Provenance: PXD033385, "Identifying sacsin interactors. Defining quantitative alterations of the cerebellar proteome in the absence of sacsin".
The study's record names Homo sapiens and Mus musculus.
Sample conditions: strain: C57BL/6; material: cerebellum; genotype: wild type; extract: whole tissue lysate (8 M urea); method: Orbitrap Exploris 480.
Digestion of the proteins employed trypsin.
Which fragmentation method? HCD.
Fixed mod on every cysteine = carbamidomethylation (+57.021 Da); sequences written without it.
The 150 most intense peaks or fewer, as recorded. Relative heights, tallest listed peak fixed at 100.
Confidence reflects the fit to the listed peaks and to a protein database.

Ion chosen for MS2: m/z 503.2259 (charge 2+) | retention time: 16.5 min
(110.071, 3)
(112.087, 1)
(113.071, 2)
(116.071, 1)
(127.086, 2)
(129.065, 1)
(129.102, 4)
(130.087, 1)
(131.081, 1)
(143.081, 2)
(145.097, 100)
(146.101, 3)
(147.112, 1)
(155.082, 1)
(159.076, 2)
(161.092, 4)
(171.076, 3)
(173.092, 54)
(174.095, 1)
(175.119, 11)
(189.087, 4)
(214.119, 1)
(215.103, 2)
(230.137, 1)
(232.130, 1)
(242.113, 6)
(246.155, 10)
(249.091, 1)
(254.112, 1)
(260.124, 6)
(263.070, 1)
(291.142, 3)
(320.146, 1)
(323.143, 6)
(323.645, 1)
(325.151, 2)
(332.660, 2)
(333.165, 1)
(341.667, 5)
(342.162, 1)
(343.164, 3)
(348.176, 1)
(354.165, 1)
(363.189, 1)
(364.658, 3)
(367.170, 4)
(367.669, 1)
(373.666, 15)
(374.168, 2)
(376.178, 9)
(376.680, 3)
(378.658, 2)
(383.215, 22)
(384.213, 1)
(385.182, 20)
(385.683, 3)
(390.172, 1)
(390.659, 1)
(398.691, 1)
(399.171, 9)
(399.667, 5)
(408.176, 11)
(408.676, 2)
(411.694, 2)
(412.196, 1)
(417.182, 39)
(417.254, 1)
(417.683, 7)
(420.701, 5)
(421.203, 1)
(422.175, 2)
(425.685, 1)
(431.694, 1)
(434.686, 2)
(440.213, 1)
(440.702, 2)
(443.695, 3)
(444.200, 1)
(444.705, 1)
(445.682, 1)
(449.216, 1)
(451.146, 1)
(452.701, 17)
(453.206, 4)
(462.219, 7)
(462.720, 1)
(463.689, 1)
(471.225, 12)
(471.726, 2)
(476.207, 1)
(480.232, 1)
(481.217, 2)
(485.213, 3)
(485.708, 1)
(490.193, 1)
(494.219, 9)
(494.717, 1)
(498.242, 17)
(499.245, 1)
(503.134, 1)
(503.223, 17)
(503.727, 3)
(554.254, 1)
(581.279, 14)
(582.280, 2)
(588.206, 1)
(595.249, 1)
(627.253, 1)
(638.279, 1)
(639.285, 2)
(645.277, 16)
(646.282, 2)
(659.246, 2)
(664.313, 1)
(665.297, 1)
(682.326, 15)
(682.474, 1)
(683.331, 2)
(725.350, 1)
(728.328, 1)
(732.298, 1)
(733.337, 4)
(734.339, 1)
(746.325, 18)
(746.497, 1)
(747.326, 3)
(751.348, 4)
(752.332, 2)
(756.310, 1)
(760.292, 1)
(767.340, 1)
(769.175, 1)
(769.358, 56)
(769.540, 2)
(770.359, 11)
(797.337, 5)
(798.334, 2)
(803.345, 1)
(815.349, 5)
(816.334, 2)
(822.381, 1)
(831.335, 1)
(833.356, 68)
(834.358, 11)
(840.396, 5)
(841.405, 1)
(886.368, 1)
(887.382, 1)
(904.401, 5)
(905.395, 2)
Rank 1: TASTM(+15.99)DHAR
Chance of being right: 99%
Modified residues: oxidation on M5
Molecular formula: C38H64N14O16S
Precursor error: +2.7 ppm
Bond coverage: 8 of 8
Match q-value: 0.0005
Measured neutral mass: 1004.437 Da
Cleavage: one end was not made by the enzyme
Order taken from the database: none
Ion assignments:
mz,ion
110.071,imm. H
112.087,imm. R-NH3
131.081,int. AS-CO
145.097,a2
146.101,a2 13C
155.082,b2-H2O
159.076,int. AS
161.092,int. ST-CO
171.076,int. ST-H2O
173.092,b2
174.095,b2 13C
175.119,y1
189.087,int. ST
232.130,a3
242.113,b3-H2O
246.155,y2
249.091,int. TM(+15.99)
260.124,b3
263.070,int. M(+15.99)D
291.142,y5-CH4SO^2
323.143,y5^2
323.645,y5^2 13C
341.667,y6-CH4SO^2
343.164,b4-H2O
364.658,y6-H2O^2
373.666,y6^2
374.168,y6^2 13C
383.215,y3
385.182,y7-CH4SO^2
385.683,y7-CH4SO^2 13C
408.176,y7-H2O^2
408.676,y7-H2O^2 13C
417.182,y7^2
417.683,y7^2 13C
420.701,y8-CH4SO^2
421.203,y8-CH4SO^2 13C
443.695,y8-H2O^2
444.200,y8-H2O^2 13C
444.705,y8-H2O^2 13C2
451.146,int. STM(+15.99)D
452.701,y8^2
453.206,y8^2 13C
471.225,precursor-CH4SO^2
471.726,precursor-CH4SO^2 13C
480.232,y4-H2O
481.217,y4-NH3
490.193,b5-H2O
494.219,precursor-H2O^2
494.717,precursor-H2O^2 13C
498.242,y4
499.245,y4 13C
503.223,precursor^2
503.727,precursor^2 13C
581.279,y5-CH4SO
582.280,y5-CH4SO 13C
645.277,y5
646.282,y5 13C
682.326,y6-CH4SO
683.331,y6-CH4SO 13C
732.298,a7
746.325,y6
747.326,y6 13C
760.292,b7
769.358,y7-CH4SO
770.359,y7-CH4SO 13C
815.349,y7-H2O
816.334,y7-NH3
831.335,b8
833.356,y7
834.358,y7 13C
840.396,y8-CH4SO
841.405,y8-CH4SO 13C
904.401,y8